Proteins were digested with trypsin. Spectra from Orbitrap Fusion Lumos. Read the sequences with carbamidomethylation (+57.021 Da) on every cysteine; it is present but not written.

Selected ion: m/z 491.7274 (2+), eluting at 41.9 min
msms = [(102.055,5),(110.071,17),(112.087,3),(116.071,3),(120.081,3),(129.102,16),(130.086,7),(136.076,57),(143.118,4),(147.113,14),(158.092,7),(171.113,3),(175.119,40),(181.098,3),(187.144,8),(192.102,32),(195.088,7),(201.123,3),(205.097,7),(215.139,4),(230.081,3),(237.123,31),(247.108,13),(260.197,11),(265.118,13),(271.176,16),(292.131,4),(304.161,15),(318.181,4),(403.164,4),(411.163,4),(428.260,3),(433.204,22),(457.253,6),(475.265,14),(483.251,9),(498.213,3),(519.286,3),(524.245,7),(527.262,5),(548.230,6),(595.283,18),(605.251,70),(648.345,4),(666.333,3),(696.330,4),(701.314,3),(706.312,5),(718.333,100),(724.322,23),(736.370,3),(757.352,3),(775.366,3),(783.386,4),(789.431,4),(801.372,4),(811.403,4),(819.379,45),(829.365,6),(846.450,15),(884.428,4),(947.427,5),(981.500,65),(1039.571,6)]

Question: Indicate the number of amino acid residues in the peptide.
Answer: The peptide has 8 residues.

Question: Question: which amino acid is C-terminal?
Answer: That is arginine (R).

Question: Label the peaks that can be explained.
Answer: 102.055 = imm. E, 112.087 = imm. R-NH3, 136.076 = imm. Y, 143.118 = int LG-CO, 158.092 = y1-NH3, 171.113 = int LG, 175.119 = y1, 187.144 = int TL-CO, 215.139 = int TL, 237.123 = a2, 247.108 = b2-H2O, 265.118 = b2, 304.161 = y2, 433.204 = y3, 548.230 = y4, 605.251 = y5, 701.314 = y6-NH3, 718.333 = y6, 801.372 = y7-H2O, 819.379 = y7

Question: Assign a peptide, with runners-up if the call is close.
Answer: YTLGDEER (0.99)
Probable co-eluting peptide: HGTDLAELK (2+), giving 147.113 = y1, 195.088 = b2, 260.197 = y2, 411.163 = b4, 524.245 = b5, 595.283 = b6, 724.322 = b7, 789.431 = y7, 846.450 = y8